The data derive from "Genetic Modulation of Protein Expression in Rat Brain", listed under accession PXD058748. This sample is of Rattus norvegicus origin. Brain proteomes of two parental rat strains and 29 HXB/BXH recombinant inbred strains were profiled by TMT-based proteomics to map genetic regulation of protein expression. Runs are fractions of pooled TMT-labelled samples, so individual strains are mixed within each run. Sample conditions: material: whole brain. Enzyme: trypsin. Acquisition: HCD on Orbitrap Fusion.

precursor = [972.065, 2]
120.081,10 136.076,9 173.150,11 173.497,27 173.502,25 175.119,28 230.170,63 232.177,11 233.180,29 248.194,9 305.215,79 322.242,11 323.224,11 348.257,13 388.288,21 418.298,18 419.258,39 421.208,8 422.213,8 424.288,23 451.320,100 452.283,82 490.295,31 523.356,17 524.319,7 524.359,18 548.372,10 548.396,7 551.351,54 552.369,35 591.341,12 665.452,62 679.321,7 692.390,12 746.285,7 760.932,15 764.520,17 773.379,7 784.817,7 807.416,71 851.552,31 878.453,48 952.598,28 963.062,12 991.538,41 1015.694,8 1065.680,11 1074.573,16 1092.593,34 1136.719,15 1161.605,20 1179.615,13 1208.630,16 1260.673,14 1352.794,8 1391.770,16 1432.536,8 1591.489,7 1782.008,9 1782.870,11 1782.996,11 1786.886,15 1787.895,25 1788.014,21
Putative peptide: (+304.21)-NATTDALTSVLTK(+304.21) (0.99)
Modified residues: a TMTpro tag on the N-terminus and a TMTpro tag on K13
Molecular formula: C72[13C]14H149N17[15N]4O28
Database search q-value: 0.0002
Order not fixed by the main ion series: none
Annotated peaks: 451.320 is y1+; 552.369 is y2+; 665.452 is y3+; 764.520 is y4+; 851.552 is y5+; 952.598 is y6+; 1065.680 is y7+; 1136.719 is y8+; 1352.794 is y10+; 419.258 is b1+; 490.295 is b2+; 591.341 is b3+; 692.390 is b4+; 807.416 is b5+; 878.453 is b6+; 991.538 is b7+; 1092.593 is b8+; 1179.615 is b9+; 1391.770 is b11+; 1074.573 is b8-H2O+; 1161.605 is b9-H2O+; 1260.673 is b10-H2O+; 963.062 is precursor-H2O++; 305.215 is intact tag